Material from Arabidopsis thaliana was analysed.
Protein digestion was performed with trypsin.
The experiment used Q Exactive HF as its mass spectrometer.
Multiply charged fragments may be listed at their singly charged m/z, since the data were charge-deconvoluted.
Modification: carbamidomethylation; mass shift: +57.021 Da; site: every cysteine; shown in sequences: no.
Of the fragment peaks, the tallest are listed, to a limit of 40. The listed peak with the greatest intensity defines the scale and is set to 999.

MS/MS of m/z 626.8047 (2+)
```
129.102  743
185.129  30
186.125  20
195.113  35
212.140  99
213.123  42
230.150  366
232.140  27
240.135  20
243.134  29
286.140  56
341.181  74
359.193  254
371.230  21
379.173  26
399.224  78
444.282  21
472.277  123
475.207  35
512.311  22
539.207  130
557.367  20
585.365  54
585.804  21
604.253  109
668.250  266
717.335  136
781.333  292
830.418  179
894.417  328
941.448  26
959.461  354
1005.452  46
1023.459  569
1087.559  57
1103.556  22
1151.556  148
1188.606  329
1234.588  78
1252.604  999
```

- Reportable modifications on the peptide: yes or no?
  Yes, the peptide is modified: oxidation on M8.

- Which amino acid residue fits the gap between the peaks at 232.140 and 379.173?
  The distance between the peaks is 147.033, which fits the residue mass of methionine (M) with oxidation, 147.035.

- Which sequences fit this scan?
  #1 TKELLECM(+15.99)GR (prob. 99%)

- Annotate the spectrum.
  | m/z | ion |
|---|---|
| 212.140 | b2-H2O |
| 213.123 | b2-NH3 |
| 230.150 | b2 |
| 232.140 | y2 |
| 243.134 | internal EL |
| 341.181 | b3-H2O |
| 359.193 | b3 |
| 371.230 | internal KEL |
| 379.173 | y3 |
| 444.282 | a4 |
| 472.277 | b4 |
| 475.207 | y4-CH4SO |
| 539.207 | y4 |
| 557.367 | a5 |
| 585.365 | b5 |
| 604.253 | y5-CH4SO |
| 668.250 | y5 |
| 717.335 | y6-CH4SO |
| 781.333 | y6 |
| 830.418 | y7-CH4SO |
| 894.417 | y7 |
| 959.461 | y8-CH4SO |
| 1005.452 | y8-H2O |
| 1023.459 | y8 |
| 1087.559 | y9-CH4SO |
| 1151.556 | y9 |
| 1252.604 | parent |

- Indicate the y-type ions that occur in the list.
  y2, y3, y4, y5, y6, y7, y8 and y9.

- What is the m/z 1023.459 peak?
  The signal at m/z 1023.459 is annotated y8: the last 8 residues (ELLECMGR), charge 1+.